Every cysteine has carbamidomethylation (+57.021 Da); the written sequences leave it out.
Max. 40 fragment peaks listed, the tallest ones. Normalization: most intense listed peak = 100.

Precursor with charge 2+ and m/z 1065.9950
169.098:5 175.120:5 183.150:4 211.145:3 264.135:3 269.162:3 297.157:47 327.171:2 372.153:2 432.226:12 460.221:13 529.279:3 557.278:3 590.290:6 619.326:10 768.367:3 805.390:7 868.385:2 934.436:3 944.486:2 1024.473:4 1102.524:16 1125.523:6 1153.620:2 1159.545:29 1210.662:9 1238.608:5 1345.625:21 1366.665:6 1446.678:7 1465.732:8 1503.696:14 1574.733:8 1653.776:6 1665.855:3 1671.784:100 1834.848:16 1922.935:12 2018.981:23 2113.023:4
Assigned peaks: b2 at 169.098; y1 at 175.120; a3 at 269.162; b3 at 297.157; a4 at 432.226; b4 at 460.221; a5 at 529.279; b5 at 557.278; y5 at 619.326; b8-H2O at 768.367; y7 at 805.390; y8 at 934.436; y10 at 1102.524; y11 at 1159.545; y12 at 1345.625; y13 at 1446.678; y14 at 1503.696; y15 at 1574.733; y16-H2O at 1653.776; y16 at 1671.784; y17 at 1834.848
Putative peptide: PAQYPAGTWGPAEADEMLAR 99%
Modified residues: none | Theoretical neutral mass: 2129.9840 Da | Precursor error: -4.0 ppm | Explained intensity: 76% | Protein match: Glucose-6-phosphate 1-dehydrogenase (zwf, A0ABY3ZA83) | Position in protein: 480-499 | Taxon: Streptomyces rimosus | Neutral mass: 2129.975 Da

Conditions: In terms of species, the sample is from Streptomyces rimosus subsp. rimosus. Recorded for this sample: material: cells. Digestion: trypsin. For these measurements the instrument was Q Exactive HF. These are deconvoluted peaks, so an ion of higher charge, the precursor included, can appear at its 1+ m/z.